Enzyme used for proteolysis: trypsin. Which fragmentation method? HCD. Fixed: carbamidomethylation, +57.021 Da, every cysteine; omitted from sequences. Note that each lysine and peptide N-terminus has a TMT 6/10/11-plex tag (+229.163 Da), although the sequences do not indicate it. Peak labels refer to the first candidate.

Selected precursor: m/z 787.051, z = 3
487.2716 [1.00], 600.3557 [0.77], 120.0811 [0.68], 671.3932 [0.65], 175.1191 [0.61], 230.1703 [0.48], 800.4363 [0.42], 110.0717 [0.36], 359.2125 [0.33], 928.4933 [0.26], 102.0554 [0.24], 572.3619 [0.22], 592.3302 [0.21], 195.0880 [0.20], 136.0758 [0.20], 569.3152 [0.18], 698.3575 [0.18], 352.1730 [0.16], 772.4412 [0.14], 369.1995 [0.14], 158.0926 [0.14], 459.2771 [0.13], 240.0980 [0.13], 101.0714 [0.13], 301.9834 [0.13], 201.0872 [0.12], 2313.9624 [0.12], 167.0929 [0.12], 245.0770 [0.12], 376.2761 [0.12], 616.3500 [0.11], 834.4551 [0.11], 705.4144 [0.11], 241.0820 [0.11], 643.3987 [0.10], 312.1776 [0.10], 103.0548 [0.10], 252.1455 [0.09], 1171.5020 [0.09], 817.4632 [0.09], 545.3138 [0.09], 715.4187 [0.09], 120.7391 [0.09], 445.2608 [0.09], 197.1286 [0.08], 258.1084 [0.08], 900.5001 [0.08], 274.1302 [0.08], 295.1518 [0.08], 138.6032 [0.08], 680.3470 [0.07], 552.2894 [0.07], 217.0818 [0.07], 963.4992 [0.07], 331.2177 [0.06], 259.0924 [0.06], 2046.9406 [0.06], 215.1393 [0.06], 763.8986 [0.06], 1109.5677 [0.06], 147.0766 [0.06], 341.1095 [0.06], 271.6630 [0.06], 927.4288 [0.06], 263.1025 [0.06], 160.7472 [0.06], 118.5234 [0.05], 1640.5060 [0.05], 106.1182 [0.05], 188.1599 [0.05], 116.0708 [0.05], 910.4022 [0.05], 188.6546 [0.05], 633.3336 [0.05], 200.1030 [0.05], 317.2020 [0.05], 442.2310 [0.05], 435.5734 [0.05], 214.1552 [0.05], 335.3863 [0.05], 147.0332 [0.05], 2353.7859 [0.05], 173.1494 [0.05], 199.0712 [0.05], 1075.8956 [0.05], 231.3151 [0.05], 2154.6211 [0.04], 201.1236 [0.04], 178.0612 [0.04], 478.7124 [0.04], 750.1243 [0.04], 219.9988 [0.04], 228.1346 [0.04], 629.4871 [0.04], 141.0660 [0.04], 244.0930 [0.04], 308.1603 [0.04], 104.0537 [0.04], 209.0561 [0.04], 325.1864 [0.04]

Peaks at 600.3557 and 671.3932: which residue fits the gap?
The spacing comes out at 71.0375. That corresponds to alanine (A), residue mass 71.0371.

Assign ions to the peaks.
immonium Q	101.07
immonium E	102.06
immonium H	110.07
immonium F	120.08
y1-NH3	158.09
GH-CO internal	167.09
y1	175.12
GH internal	195.09
ES-H2O internal	199.07
AE internal	201.09
SI internal	201.12
ES internal	217.08
cleaved tag	230.17
EQ-H2O internal	240.10
EN internal	244.09
DE internal	245.08
EQ internal	258.11
FD internal	263.10
y2-NH3	295.15
y2	312.18
a1	331.22
y3-NH3	352.17
b1	359.21
y3	369.20
QIAE internal	442.23
a2	459.28
b2	487.27
y5-NH3	552.29
y5	569.32
a3	572.36
b3	600.36
a4	643.40
b4	671.39
y6-H2O	680.35
y6	698.36
a5	772.44
b5	800.44
a6	900.50
y8-NH3	910.40
y8	927.43
b6	928.49
y10	1171.50

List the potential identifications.
EQIAEQLFDENDESIGHR
P(correct): 0.99

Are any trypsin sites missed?
Missed sites: 0.

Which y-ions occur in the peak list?
y1, y2, y3, y5, y6, y8 and y10.

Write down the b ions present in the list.
b1, b2, b3, b4, b5 and b6.